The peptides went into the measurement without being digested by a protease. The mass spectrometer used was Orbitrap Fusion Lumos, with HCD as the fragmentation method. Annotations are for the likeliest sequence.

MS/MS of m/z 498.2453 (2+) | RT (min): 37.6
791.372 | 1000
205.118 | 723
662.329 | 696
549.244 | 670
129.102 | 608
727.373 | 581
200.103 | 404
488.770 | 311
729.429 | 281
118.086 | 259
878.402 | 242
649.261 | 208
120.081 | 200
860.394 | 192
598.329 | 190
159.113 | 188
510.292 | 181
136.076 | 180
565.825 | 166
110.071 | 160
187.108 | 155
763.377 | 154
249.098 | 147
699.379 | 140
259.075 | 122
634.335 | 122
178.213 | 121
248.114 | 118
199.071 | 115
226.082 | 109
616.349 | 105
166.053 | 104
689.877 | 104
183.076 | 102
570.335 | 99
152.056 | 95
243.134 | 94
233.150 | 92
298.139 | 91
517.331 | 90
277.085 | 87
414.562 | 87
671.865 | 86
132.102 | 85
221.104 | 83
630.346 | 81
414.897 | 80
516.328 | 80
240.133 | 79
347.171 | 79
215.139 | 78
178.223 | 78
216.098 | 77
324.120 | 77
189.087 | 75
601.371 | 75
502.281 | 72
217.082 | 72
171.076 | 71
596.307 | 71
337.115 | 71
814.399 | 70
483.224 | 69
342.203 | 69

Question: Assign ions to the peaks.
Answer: 118.086: y1, 187.108: y2-H2O, 205.118: y2, 549.244: b5, 598.329: b6-CH4SO, 634.335: a6, 662.329: b6, 727.373: b7-CH4SO, 763.377: a7, 791.372: b7, 860.394: b8-H2O, 878.402: b8

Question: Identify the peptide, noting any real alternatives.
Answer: RM[+15.9949]SSALESV
Match confidence: almost certain

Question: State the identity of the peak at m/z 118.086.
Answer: m/z 118.086 is identified as y1, representing the last residue (V), charge 1+.

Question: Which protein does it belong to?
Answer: Cyclic AMP-dependent transcription factor ATF-3 (ATF3, P18847), residues 57 to 65.

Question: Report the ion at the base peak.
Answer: m/z 791.372: b7, the first 7 residues (RMSSALE), charge 1+.

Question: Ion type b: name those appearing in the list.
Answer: b5, b6, b7 and b8.